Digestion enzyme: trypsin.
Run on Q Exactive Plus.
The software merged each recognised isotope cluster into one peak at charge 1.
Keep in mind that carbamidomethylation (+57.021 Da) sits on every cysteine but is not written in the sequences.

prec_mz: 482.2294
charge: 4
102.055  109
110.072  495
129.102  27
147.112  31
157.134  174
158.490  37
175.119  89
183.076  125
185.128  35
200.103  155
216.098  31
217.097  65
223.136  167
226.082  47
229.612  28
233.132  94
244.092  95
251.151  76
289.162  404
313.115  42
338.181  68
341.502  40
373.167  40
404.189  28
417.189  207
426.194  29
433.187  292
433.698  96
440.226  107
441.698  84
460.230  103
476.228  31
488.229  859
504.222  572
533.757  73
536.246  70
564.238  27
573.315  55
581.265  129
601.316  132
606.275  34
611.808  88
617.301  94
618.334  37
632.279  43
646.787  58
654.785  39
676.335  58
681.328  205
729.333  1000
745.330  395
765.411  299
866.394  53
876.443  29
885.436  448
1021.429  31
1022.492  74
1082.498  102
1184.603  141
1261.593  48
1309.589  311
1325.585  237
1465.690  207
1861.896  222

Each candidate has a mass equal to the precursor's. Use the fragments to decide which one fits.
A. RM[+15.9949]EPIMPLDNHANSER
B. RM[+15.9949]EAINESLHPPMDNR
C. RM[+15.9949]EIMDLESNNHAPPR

B
The number of matched b and y ions is 3 for A, 13 for B and 4 for C.

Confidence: 98%
Fragment matches: 102.055 (imm. E), 110.072 (imm. H), 175.119 (y1), 217.097 (b3++), 289.162 (y2), 338.181 (internal-SLH), 404.189 (y3), 433.187 (b3), 433.698 (y7++), 440.226 (b4-CH4SO), 476.228 (a4), 504.222 (b4), 533.757 (y9++), 617.301 (b5), 632.279 (y5), 646.787 (y11-NH3++), 729.333 (y6), 866.394 (y7), 1309.589 (y11)